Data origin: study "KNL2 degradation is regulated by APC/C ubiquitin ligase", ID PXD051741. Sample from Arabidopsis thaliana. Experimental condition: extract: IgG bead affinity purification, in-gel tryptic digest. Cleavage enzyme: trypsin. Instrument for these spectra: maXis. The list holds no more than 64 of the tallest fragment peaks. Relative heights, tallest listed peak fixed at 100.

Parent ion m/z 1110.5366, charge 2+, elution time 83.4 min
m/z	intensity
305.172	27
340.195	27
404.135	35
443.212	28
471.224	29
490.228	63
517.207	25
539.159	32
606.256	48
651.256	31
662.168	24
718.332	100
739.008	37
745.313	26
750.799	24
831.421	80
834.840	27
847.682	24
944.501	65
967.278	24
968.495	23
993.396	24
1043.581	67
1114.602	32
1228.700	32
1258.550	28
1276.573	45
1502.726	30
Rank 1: NSM(ox)SVDLDDLAVLILDEADR
Estimated confidence: good
PTMs: oxidation on M3
Molecular formula: C92H154N24O37S
Calculated mass: 2219.0627 Da
Error: -1.8 ppm
Bond coverage: 7 of 19
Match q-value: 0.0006
Measured neutral mass: 2219.059 Da
Order not shown by the fragments: N1-D9, L15-D16, E17-R20
Assigned peaks:
305.172	27	?
340.195	27	?
404.135	35	?
443.212	28	int. VDLD
471.224	29	?
490.228	63	y4
517.207	25	b5-H2O
539.159	32	?
606.256	48	?
651.256	31	?
662.168	24	?
718.332	100	y6
739.008	37	?
745.313	26	b7-H2O
750.799	24	?
831.421	80	y7
834.840	27	?
847.682	24	?
944.501	65	y8
967.278	24	?
968.495	23	?
993.396	24	b9
1043.581	67	y9
1114.602	32	y10
1228.700	32	?
1258.550	28	b12-H2O
1276.573	45	b12
1502.726	30	b14